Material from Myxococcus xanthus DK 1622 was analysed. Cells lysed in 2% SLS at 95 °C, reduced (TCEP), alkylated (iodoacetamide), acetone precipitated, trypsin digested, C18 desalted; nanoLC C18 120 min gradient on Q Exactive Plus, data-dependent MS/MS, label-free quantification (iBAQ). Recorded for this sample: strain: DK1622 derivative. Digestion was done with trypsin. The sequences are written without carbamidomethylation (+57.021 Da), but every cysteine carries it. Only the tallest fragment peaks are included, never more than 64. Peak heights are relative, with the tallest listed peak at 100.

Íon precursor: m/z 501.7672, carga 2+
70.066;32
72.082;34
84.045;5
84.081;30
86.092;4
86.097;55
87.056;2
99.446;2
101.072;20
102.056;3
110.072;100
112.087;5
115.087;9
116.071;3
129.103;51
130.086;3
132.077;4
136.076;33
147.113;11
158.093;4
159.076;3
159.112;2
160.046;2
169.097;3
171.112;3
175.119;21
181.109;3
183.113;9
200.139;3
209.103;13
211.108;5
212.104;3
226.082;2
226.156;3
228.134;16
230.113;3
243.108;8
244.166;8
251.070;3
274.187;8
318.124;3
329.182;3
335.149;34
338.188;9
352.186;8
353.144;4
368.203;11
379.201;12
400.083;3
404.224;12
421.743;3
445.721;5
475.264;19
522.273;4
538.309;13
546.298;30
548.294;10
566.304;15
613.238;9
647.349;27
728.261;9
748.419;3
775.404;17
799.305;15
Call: LNQTAASAAR
Confidence: fairly confident
Modified residues: none
Theoretical neutral mass: 1001.5254 Da
Error: -5.5 ppm
Organism: Myxococcus xanthus
Observed mass: 1001.520 Da
Fragment ions: 175.12 (y1), 404.22 (y4), 475.26 (y5), 546.30 (y6), 647.35 (y7), 775.40 (y8), 228.13 (b2), 158.09 (y1-NH3), 379.20 (y8-H2O²⁺), 211.11 (b2-NH3), 200.14 (a2), 212.10 (internal AAS-H2O), 230.11 (internal AAS), 84.05 (Imm-Q-NH3), 86.10 (Imm-L/I), 87.06 (Imm-N), 101.07 (Imm-Q), 112.09 (Imm-R-NH3)